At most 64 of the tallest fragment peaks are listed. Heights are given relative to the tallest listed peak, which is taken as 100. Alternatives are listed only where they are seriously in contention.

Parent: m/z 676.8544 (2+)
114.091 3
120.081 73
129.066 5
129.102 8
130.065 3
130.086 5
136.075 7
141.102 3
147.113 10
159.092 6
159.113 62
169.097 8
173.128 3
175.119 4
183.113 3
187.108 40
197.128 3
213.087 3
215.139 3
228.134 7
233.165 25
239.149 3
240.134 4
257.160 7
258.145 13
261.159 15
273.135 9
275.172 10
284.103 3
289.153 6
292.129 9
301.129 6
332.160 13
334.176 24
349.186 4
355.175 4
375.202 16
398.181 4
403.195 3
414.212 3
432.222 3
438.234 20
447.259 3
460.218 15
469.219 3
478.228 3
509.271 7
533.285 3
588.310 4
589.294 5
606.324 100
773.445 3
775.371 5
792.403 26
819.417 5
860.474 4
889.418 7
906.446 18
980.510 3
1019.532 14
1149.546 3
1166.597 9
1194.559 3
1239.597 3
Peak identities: 120.081: F immonium, 129.102: y1-H2O, 130.086: y1-NH3, 136.075: Y immonium, 147.113: y1, 159.092: W immonium, 159.113: a2, 169.097: b2-H2O, 187.108: b2, 228.134: internal LN, 233.165: internal FL-CO, 257.160: y2-H2O, 258.145: y2-NH3, 261.159: internal FL, 273.135: internal NW-CO, 275.172: y2, 292.129: internal YQ, 301.129: internal NW, 332.160: internal PAY, 334.176: b3, 355.175: internal WPA, 375.202: internal FLN, 398.181: internal NWP, 414.212: internal LNW, 438.234: y3, 447.259: b4, 460.218: internal PAYQ, 469.219: internal NWPA, 509.271: y4, 589.294: y5-NH3, 606.324: y5, 775.371: y6-NH3, 792.403: y6, 889.418: y7-NH3, 906.446: y7, 1019.532: y8, 1166.597: y9
Sequences that fit:
1. SVFLNWPAYQK (confident, 99%)
Modified residues: none | Formula: C66H93N15O16 | Theoretical neutral mass: 1351.6925 Da | Intensity explained: 87% | Cleavages seen: 9 of 10 | Measured neutral mass: 1351.694 Da | Stretches of unproven order: S1-V2

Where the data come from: organism=Homo sapiens. Conditions of this sample: clinical group: histologically normal; time: adult; material: retina; extract: basic reversed-phase peptide fractionation; method: basic reversed-phase fractionation, LTQ Orbitrap Elite; fraction: 07. Proteins were proteolysed with trypsin. For these spectra the fragmentation method was HCD.